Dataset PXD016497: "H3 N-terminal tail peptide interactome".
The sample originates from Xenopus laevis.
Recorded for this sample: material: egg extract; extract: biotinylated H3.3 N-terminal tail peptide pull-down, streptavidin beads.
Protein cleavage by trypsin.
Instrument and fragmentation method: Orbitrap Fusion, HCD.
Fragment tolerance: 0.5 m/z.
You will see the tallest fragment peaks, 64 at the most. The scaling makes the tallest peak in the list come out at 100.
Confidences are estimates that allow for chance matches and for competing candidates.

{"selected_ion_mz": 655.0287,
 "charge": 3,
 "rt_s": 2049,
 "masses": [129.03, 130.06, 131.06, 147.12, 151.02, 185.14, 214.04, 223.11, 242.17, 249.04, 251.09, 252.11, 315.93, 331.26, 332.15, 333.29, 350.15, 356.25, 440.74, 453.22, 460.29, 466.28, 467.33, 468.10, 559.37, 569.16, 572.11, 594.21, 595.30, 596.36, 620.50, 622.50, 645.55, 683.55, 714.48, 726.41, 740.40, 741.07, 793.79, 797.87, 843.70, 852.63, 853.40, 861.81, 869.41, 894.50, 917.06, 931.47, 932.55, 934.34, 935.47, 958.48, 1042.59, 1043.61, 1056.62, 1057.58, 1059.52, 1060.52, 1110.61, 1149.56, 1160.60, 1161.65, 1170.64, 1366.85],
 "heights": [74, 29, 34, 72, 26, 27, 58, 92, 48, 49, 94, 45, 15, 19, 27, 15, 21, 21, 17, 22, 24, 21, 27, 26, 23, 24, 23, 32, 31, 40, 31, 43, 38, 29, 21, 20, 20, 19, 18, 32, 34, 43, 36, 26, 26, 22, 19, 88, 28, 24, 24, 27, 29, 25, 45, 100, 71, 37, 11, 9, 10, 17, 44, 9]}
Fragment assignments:
147.12  y1+
331.26  y3+
645.55  y6+
869.41  y8+
1110.61  y10+
1366.85  y12+
740.40  y13++
797.87  y14++
861.81  y15++
242.17  b2+
129.03  y1-H2O+
714.48  y7-H2O+
466.28  b4-H2O+
467.33  b4-NH3+
214.04  a2+
Sequence: LQQNLQQIQHSTNVLAK [0.99]
Modified residues: none; Elemental formula: C84H143N27O27; Mass error: -0.2 ppm; Matched intensity: 23%; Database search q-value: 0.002